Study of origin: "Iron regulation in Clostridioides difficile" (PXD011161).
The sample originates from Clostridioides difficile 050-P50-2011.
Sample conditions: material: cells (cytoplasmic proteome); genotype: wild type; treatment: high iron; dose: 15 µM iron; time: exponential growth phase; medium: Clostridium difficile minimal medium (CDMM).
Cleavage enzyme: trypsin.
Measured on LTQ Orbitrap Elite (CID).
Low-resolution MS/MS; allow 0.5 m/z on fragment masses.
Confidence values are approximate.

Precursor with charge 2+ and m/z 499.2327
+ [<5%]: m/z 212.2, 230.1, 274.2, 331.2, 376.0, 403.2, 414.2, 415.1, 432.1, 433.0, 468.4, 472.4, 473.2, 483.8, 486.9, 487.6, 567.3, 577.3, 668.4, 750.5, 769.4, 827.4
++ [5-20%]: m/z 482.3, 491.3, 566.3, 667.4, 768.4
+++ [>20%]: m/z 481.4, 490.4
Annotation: y2 = 274.2 | y3 = 403.2 | y4 = 566.3 | y5 = 667.4 | y6 = 768.4 | b2 = 230.1 | b3 = 331.2 | b4 = 432.1 | b4-H2O = 414.2 | precursor-H2O^2 = 490.4 | y4 iso1 = 567.3 | y5 iso1 = 668.4 | y6 iso1 = 769.4
First choice: DNTTYEVR
Conf.: confident
Modified residues: none | Monoisotopic mass: 996.4512 Da | Mass error: -0.4 ppm | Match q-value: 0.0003 | Observed mass: 996.451 Da